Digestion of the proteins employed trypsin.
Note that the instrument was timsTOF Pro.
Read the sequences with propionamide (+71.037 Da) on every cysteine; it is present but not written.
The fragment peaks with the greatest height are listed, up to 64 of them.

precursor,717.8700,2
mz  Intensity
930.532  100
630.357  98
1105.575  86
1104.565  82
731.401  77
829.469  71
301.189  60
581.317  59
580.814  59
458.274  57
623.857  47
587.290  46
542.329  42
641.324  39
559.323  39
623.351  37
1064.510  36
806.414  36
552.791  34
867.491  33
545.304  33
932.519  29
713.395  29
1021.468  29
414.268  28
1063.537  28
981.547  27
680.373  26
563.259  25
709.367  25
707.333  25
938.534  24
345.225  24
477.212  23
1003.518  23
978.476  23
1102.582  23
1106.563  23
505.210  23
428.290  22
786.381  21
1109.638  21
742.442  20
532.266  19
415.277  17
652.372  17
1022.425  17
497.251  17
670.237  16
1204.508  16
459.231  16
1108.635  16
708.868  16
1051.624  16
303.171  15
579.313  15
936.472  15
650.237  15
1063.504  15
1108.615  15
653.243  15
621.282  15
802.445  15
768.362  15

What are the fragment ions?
[(301.189, "y3 +PGK"), (414.268, "y4 +L"), (542.329, "y5 +Q"), (742.442, "y7 +TV"), (829.469, "y8 +S"), (930.532, "y9 +T"), (1104.565, "y10 +C"), (552.791, "y10(2+)"), (505.210, "b5"), (1021.468, "b10"), (477.212, "a5"), (708.868, "parent-18(2+)"), (709.367, "parent-17(2+)"), (1105.575, "y10+i")]

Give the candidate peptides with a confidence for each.
  SSGVCTSTVQLPGK: 99%